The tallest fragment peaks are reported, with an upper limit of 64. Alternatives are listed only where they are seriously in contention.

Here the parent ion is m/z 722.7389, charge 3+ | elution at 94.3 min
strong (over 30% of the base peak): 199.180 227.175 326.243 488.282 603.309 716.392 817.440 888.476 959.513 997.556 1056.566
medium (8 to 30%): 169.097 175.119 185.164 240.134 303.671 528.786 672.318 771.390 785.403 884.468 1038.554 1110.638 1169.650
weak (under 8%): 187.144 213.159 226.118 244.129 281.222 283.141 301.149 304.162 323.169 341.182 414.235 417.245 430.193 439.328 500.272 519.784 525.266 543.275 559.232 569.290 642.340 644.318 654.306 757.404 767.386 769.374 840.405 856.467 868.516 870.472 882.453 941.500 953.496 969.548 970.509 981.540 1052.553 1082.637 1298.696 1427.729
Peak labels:
- int. PA, 169.097
- y1, 175.119
- int. LV-CO, 185.164
- a2, 199.180
- int. LV, 213.159
- b2, 227.175
- int. PAA, 240.134
- int. DK, 244.129
- int. GDK, 301.149
- y2, 304.162
- b3, 326.243
- int. PAAT, 341.182
- int. IGDK, 414.235
- y3, 417.245
- int. GDKE, 430.193
- b4, 439.328
- y4, 488.282
- int. KEEL, 500.272
- y10-H2O 2+, 519.784
- y10 2+, 528.786
- int. PAATLD, 569.290
- y5, 603.309
- y6, 716.392
- y7, 817.440
- b8, 868.516
- y8-H2O, 870.472
- y8, 888.476
- y9-H2O, 941.500
- y9, 959.513
- y18 2+, 970.509
- b9, 997.556
- y10-H2O, 1038.554
- y10, 1056.566
- a10, 1082.637
- b10, 1110.638
- y11, 1169.650
- y12, 1298.696
- y13, 1427.729
Likeliest peptide: ILVIGDKEELPAATLDALER
Probability correct: 0.99
Runners-up: none
Mods: none; Molecular formula: C96H164N24O32; Calculated monoisotopic mass: 2165.1943 Da; Intensity explained: 81%; Cleavages seen: 16 of 19; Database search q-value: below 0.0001; Species: Streptococcus mutans; Measured neutral mass: 2165.195 Da; Order not shown by the fragments: G5-K7

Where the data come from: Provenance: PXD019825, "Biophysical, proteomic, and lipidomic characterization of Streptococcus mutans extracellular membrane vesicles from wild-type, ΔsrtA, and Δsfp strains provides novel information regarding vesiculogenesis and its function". The sample was sourced from Streptococcus mutans serotype C. Conditions of this sample: material: cytoplasmic membrane; medium: Terleckyj defined medium; genotype: wild type. Proteolysis was carried out with trypsin. The instrument was Q Exactive HF.